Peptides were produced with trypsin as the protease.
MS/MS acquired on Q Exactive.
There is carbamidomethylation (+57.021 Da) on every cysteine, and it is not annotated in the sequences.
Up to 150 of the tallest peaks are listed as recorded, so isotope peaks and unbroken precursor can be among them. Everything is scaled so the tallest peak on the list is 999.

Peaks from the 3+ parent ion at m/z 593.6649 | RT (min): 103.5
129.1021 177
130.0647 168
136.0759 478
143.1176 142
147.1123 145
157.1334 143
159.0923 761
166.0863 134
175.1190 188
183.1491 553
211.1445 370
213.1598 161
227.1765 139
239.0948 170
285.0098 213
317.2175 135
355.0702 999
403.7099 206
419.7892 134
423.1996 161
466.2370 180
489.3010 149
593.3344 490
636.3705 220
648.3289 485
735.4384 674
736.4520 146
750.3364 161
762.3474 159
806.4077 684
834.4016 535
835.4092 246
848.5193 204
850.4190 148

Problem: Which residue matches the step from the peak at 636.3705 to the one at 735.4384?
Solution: That is a gap of 99.0679, so it matches valine (V) (residue mass 99.0684).

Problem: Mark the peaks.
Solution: 147.11 [y1] | 317.22 [y3] | 489.30 [y5] | 636.37 [y6] | 735.44 [y7] | 848.52 [y8] | 648.33 [b5] | 834.40 [b6] | 129.10 [y1-H2O] | 806.41 [a6] | 159.09 [imm(W)] | 835.41 [b6 iso1]

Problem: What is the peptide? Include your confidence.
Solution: FRTWGWPLVFTAGLK
How sure: confident

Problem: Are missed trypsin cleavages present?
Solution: Missed cleavages: 1; C-terminal to R2.

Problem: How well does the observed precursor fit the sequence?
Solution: Against the calculated m/z of 593.6629, the error is +3.4 ppm.

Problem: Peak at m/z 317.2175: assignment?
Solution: Peak at m/z 317.2175, assigned y3: the last 3 residues (GLK), charge 1+.